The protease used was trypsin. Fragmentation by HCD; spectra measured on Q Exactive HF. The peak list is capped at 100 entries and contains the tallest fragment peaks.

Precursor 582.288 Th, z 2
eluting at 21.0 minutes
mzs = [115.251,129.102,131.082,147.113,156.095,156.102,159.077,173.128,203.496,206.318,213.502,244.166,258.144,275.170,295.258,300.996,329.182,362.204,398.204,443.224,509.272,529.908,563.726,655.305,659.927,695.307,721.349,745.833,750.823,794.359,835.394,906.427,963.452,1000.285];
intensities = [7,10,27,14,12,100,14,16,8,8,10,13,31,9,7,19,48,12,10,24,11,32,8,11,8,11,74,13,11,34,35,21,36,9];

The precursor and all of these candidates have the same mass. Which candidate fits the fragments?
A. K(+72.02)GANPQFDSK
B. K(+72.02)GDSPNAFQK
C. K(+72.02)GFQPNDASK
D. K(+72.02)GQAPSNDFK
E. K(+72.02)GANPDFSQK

Choose E, K(+72.02)GANPDFSQK.

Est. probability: 90%
Identified fragments: 721.349 (y6), 329.182 (b3), 963.452 (y9), 835.394 (y7), 258.144 (b2), 443.224 (b4), 906.427 (y8), 173.128 (a1), 147.113 (y1), 362.204 (y3), 655.305 (b6), 509.272 (y4), 129.102 (y1-H2O), 275.170 (y2)